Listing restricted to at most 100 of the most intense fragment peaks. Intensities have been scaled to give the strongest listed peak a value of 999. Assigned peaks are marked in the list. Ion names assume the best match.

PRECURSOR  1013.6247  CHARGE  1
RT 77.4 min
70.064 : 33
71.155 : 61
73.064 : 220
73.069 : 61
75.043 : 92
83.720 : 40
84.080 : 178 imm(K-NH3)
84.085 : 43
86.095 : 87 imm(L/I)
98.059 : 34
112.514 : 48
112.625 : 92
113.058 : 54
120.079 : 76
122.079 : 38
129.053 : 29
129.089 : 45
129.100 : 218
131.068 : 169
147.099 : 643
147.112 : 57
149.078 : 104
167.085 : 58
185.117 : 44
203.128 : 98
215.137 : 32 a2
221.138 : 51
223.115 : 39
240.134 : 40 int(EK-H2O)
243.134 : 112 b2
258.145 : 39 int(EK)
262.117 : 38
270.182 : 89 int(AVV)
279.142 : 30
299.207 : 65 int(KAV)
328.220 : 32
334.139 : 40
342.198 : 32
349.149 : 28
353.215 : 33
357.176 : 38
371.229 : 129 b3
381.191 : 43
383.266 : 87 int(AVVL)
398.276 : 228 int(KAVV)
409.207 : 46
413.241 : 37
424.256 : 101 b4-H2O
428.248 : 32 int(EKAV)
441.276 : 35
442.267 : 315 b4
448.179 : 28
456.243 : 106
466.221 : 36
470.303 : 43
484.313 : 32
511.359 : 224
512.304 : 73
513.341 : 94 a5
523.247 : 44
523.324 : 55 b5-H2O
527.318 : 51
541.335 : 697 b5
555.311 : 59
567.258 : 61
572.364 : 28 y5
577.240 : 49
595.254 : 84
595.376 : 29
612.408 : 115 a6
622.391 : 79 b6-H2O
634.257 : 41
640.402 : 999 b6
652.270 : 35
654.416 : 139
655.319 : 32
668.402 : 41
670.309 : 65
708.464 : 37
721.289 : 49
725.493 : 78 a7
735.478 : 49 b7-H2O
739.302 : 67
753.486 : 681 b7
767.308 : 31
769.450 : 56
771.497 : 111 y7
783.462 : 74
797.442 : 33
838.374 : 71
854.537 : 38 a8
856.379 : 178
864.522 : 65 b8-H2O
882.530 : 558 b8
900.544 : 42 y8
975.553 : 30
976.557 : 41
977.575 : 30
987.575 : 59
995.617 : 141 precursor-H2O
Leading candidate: LEKAVVLEL
P(correct): 0.99
PTMs: none
Molecular formula: C47H84N10O14
Precursor mass error: +0.6 ppm
Explained intensity: 52%

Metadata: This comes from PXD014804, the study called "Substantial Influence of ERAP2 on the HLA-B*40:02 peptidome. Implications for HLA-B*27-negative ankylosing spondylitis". Derived from Homo sapiens. Experimental condition: strain: HMy2.C1R transfected with HLA-B*40:02; material: B lymphoblastoid cells; extract: HLA class I-bound peptides (W6/32 immunoaffinity, acid elution). No protease was added before measurement. The mass spectrometer used was Q Exactive, with HCD as the fragmentation method.